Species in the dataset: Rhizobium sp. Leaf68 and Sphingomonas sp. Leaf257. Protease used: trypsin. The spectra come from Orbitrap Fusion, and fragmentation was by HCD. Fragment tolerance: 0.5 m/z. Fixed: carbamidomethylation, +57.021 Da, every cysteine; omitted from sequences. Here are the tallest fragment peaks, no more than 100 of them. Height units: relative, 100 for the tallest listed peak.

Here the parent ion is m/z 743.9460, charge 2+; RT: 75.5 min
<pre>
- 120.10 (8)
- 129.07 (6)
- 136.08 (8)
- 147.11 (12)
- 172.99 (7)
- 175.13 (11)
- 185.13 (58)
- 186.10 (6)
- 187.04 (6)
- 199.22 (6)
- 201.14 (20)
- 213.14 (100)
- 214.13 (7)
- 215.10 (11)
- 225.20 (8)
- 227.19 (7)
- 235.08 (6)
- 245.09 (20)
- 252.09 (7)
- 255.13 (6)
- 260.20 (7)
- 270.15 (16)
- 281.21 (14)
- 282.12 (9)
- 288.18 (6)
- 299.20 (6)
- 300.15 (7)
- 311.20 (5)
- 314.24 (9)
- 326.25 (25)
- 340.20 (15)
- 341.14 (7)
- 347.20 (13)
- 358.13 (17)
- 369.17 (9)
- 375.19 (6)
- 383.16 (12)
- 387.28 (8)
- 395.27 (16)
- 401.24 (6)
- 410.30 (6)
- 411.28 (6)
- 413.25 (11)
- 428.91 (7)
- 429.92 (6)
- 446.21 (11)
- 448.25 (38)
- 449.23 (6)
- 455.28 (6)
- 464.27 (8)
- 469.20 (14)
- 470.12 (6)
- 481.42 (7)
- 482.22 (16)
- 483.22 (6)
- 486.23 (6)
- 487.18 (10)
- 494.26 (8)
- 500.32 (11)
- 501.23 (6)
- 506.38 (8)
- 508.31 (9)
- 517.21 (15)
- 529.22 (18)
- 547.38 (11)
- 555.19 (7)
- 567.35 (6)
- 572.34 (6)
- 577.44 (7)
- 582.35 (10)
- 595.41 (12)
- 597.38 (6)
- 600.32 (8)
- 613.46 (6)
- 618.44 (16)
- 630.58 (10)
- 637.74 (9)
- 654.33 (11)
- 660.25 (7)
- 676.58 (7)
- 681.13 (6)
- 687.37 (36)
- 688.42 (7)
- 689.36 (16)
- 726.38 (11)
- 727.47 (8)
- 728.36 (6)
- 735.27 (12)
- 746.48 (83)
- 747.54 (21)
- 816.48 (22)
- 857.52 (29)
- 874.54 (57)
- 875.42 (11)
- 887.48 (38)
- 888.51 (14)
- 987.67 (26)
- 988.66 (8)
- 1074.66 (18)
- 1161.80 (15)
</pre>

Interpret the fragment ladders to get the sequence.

A precursor at m/z 743.9460 with charge 2+ means a neutral mass of 1485.877 Da.

y ladder, read from the C-terminal end, beginning with water plus a proton (19.018):
y1 147.11: +128.09 = K/Q
y2 260.20: +113.09 = L/I
y3 347.20: +87.00 = S
y4 448.25: +101.05 = T
y5 547.38: +99.13 = V
y6 618.44: +71.06 = A
y7 689.36: +70.92 = A
y8 746.48: +57.12 = G
y9 874.54: +128.06 = K/Q
y10 987.67: +113.13 = L/I
y11 1074.66: +86.99 = S
y12 1161.80: +87.14 = S
Interval from the last y ion to the full peptide (MH+): 325.08 = unidentified residues

b series | from N-terminus | start H+ (1.007):
b2 213.14: +212.13 = maybe D + P, or L/I + V; order not shown
b3 326.25: +113.11 = L/I
b4 413.25: +87.00 = S
b5 500.32: +87.07 = S
b6 613.46: +113.14 = L/I

Together the steps give [gap 212.13]LSSL(K/Q)GAAVTSL(K/Q), with each open stretch written as its mass. Leu and Ile weigh the same, so both are written L.

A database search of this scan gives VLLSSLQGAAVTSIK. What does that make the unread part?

VL accounts for the 212.13 gap (calc. 212.152).
Peptide mass: 1485.877 Da (calculated).

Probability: 0.99
What each peak is: 129.07 (y1-H2O), 147.11 (y1), 185.13 (a2), 213.14 (b2), 260.20 (y2), 326.25 (b3), 347.20 (y3), 395.27 (b4-H2O), 413.25 (b4), 448.25 (y4), 449.23 (y4 isotope), 500.32 (b5), 547.38 (y5), 595.41 (b6-H2O), 613.46 (b6), 618.44 (y6), 689.36 (y7), 735.27 (precursor-H2O^2+), 746.48 (y8), 747.54 (y8 isotope), 857.52 (y9-NH3), 874.54 (y9), 875.42 (y9 isotope), 987.67 (y10), 988.66 (y10 isotope), 1074.66 (y11), 1161.80 (y12)